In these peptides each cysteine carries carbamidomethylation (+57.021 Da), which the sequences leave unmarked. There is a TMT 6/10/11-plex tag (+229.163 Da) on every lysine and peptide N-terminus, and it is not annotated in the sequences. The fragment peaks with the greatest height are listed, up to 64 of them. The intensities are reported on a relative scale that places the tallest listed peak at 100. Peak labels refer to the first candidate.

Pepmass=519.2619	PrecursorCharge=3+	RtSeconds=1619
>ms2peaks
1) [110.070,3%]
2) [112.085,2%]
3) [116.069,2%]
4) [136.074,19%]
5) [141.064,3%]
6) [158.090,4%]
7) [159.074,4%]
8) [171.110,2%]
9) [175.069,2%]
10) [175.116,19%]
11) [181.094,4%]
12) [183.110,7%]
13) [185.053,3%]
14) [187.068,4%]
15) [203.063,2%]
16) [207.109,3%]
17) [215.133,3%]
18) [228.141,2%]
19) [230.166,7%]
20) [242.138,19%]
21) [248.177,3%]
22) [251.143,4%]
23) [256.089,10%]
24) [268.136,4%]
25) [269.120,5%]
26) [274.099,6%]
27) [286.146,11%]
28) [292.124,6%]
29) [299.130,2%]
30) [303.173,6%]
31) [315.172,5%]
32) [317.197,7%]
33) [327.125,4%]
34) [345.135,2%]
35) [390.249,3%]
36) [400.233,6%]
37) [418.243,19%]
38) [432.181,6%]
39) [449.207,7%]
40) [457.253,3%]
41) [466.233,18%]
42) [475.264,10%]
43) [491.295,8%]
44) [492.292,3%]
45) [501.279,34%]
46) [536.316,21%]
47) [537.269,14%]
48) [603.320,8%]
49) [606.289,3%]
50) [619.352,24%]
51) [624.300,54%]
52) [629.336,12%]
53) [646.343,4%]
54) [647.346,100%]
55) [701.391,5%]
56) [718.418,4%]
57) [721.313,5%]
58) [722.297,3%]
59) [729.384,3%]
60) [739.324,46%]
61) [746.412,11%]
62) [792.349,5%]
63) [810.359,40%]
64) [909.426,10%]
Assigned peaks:
- y1 +R, 175.116
- y2 +Q, 303.173
- y3 +Y, 466.233
- y4 +A, 537.269
- y5 +S, 624.300
- y6 +D, 739.324
- y7 +A, 810.359
- y8 +V, 909.426
- b1 +S, 317.197
- b2 +T, 418.243
- b4 +TQ, 647.346
- b5 +V, 746.412
- y1-NH3, 158.090
- y2-NH3, 286.146
- y3-NH3, 449.207
- y5-H2O, 606.289
- y6-H2O, 721.313
- y6-NH3, 722.297
- y7-H2O, 792.349
- b2-H2O, 400.233
- b3-H2O, 501.279
- b4-H2O, 629.336
- b5-NH3, 729.384
- a2, 390.249
- a3, 491.295
- a4, 619.352
- a5, 718.418
- internal SA-H2O, 141.064
- internal SA, 159.074
- internal VA, 171.110
- internal DS-CO, 175.069
- internal DS-H2O, 185.053
- internal AD, 187.068
- internal DS, 203.063
- internal ADS-H2O, 256.089
- internal ADS, 274.099
- internal YQ, 292.124
- internal ADSA, 345.135
- imm R-NH3, 112.085
- imm Y, 136.074
- intact tag, 230.166
Ranked matches:
#1 STTQVADSAYQR, high
Calculated monoisotopic mass: 1554.7841 Da
Mass error: -13.0 ppm
Intensity explained: 81%
Bonds covered: 10 of 11
Species: Mus musculus
Neutral mass: 1554.764 Da
Order taken from the database: T3-Q4

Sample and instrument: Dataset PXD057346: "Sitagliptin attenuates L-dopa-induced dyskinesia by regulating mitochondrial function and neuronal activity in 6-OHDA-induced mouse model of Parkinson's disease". In terms of species, the sample is from Mus musculus. Experimental condition: run type: fraction series; material: striatum; mixed conditions: vehicle + L-dopa and sitagliptin + L-dopa; fraction: fraction 01. Digestion of the proteins employed trypsin. Mass spectrometer Orbitrap Exploris 240, fragmentation HCD.